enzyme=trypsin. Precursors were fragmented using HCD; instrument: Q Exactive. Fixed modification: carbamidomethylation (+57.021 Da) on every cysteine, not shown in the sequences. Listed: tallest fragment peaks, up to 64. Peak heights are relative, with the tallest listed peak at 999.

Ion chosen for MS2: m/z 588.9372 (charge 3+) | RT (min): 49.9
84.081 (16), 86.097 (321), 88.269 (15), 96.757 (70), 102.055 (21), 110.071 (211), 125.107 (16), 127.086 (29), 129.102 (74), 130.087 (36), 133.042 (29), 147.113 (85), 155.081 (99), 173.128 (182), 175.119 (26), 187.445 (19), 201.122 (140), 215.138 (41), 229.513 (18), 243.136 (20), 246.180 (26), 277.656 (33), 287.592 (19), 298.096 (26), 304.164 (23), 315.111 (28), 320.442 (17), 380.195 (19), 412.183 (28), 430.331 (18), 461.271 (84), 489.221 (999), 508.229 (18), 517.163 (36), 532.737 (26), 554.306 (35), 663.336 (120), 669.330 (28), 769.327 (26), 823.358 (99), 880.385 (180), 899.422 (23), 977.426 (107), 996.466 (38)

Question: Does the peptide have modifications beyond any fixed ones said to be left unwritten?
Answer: Modifications to report: none.

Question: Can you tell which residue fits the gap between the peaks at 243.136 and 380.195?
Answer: Spacing 137.059 -> histidine (H), residue mass 137.059.

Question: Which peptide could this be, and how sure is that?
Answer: LEHCQTPTEDHLER, 0.99

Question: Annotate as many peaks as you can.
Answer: 86.10 (imm. L/I), 102.06 (imm. E), 110.07 (imm. H), 133.04 (imm. C(cam)), 175.12 (y1), 215.14 (a2), 243.14 (b2), 277.66 (y4++), 304.16 (y2), 380.20 (b3), 508.23 (y12+++), 554.31 (y4), 669.33 (y5), 769.33 (b6), 899.42 (y7), 996.47 (y8)